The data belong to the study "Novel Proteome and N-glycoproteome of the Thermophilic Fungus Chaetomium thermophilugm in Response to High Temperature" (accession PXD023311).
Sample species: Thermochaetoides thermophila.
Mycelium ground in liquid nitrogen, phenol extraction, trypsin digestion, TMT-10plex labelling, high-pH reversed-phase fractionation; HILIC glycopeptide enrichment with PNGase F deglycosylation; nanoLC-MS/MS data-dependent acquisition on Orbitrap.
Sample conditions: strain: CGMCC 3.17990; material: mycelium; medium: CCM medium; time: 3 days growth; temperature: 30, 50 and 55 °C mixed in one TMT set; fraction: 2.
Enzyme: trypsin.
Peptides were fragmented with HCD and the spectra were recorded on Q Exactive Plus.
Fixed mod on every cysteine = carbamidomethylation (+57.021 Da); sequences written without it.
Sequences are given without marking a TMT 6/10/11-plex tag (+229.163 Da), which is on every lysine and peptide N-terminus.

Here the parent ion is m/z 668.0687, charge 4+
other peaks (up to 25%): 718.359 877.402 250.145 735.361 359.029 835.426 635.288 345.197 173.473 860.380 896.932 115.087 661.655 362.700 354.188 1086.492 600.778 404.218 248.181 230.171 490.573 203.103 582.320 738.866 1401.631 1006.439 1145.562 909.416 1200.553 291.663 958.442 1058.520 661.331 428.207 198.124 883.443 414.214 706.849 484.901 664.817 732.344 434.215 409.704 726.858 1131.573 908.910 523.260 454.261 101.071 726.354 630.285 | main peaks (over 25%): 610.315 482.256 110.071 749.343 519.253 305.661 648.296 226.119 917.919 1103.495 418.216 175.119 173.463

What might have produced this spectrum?
DHQPQPAGAHGSGPPEQTEGTADR
Chance of being right: 99%

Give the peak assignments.
610.315 b3
482.256 b2
110.071 immonium H
749.343 y7
519.253 y5
305.661 b3^2
648.296 y6
226.119 QP internal
917.919 y19^2
1103.495 y10
418.216 b5^2
175.119 y1
877.402 y8
735.361 b13^2
835.426 b5
345.197 b1
860.380 y8-17
896.932 b16^2
354.188 b4^2
600.778 y11^2
230.171 tag ion
490.573 b13^3
582.320 a3
1401.631 y14
1006.439 y9
909.416 y19-18^2 M+1
1200.553 y11
198.124 QP-28 internal
706.849 b12^2
434.215 PAGAH internal
409.704 b5-17^2
726.858 b13-18^2 M+1
1131.573 b9
908.910 y19-18^2
454.261 a2
101.071 immonium Q
726.354 b13-18^2
630.285 y6-18